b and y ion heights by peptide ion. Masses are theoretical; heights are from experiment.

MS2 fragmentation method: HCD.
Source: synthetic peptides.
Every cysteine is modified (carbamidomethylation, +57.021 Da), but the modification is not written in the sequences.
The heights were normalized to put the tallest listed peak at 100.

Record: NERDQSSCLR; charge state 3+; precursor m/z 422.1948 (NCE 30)
m/z: 175.119 Int.: 34 (y1); m/z: 224.620 Int.: 8 (y3^2); m/z: 244.093 Int.: 5 (b2); m/z: 288.203 Int.: 34 (y2); m/z: 448.234 Int.: 92 (y3); m/z: 511.246 Int.: 42 (y8^2);
m/z: 515.221 Int.: 20 (b4); m/z: 535.266 Int.: 100 (y4); m/z: 575.767 Int.: 56 (y9^2); m/z: 622.298 Int.: 46 (y5); m/z: 643.279 Int.: 9 (b5); m/z: 730.311 Int.: 10 (b6)

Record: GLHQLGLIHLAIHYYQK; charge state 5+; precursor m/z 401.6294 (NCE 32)
m/z: 147.113 Int.: 64 (y1); m/z: 171.113 Int.: 25 (b2); m/z: 275.171 Int.: 29 (y2); m/z: 308.172 Int.: 57 (b3); m/z: 369.682 Int.: 41 (y5^2); m/z: 391.545 Int.: 67 (y9^3);
m/z: 426.224 Int.: 24 (y6^2); m/z: 429.240 Int.: 28 (y10^3); m/z: 436.230 Int.: 58 (b4); m/z: 438.235 Int.: 65 (y3); m/z: 461.743 Int.: 19 (y7^2); m/z: 466.935 Int.: 5 (y11^3);
m/z: 485.942 Int.: 21 (y12^3); m/z: 518.285 Int.: 46 (y8^2); m/z: 541.827 Int.: 4 (b10^2); m/z: 549.314 Int.: 42 (b5); m/z: 577.346 Int.: 6 (b11^2); m/z: 586.814 Int.: 100 (y9^2);
m/z: 601.298 Int.: 79 (y4); m/z: 643.356 Int.: 18 (y10^2); m/z: 738.357 Int.: 49 (y5); m/z: 851.441 Int.: 20 (y6); m/z: 922.478 Int.: 49 (y7); m/z: 1035.562 Int.: 29 (y8)

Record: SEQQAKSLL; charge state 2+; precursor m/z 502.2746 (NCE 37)
m/z: 132.102 Int.: 88 (y1); m/z: 217.082 Int.: 100 (b2); m/z: 245.186 Int.: 16 (y2); m/z: 332.218 Int.: 4 (y3); m/z: 345.140 Int.: 33 (b3); m/z: 460.313 Int.: 52 (y4);
m/z: 473.199 Int.: 26 (b4); m/z: 531.350 Int.: 46 (y5); m/z: 544.236 Int.: 34 (b5); m/z: 659.409 Int.: 11 (y6); m/z: 672.331 Int.: 7 (b6); m/z: 759.363 Int.: 48 (b7);
m/z: 787.467 Int.: 5 (y7); m/z: 872.447 Int.: 3 (b8)